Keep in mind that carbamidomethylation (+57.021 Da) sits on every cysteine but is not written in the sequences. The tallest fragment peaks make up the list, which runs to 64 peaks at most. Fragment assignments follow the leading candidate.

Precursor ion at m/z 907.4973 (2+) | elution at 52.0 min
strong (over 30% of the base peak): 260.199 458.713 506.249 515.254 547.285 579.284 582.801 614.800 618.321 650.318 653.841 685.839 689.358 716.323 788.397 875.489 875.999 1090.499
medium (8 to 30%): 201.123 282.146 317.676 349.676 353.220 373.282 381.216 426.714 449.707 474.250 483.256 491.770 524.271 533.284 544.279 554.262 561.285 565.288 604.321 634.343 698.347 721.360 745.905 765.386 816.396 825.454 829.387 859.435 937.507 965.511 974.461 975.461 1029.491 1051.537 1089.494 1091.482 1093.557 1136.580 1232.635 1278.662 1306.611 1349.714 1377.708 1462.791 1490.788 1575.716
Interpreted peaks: 260.199 [y2]; 373.282 [y3]; 561.285 [b5]; 698.347 [b6]; 829.387 [b7]; 458.713 [b8(2+)]; 1029.491 [b9]; 515.254 [b9(2+)]; 579.284 [b10(2+)]; 614.800 [b11(2+)]; 650.318 [b12(2+)]; 685.839 [b13(2+)]; 721.360 [b14(2+)]; 634.343 [b6-CH4SO]; 765.386 [b7-CH4SO]; 449.707 [b8-H2O(2+)]; 506.249 [b9-H2O(2+)]; 1093.557 [b10-CH4SO]; 1377.708 [b14-CH4SO]; 1490.788 [b15-CH4SO]
Proposed sequence: RM[Oxidation]SVAHMSLQAAAALLK
Probability correct: 95%
Mods: oxidation on M2; Share of listed intensity explained: 39%; Cleavages seen: 11 of 16; Protein's organism: Homo sapiens

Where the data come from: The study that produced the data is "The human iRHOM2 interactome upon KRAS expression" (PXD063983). The specimen is from Homo sapiens. Sample conditions: material: cells (anti-HA immunoprecipitate); genotype: HA-iRhom2 wild type; treatment: GFP control; medium: DMEM high glucose with 10% FBS; extract: anti-HA pull-down, on-bead tryptic digest. Digestion was done with trypsin. These are HCD spectra acquired on Q Exactive.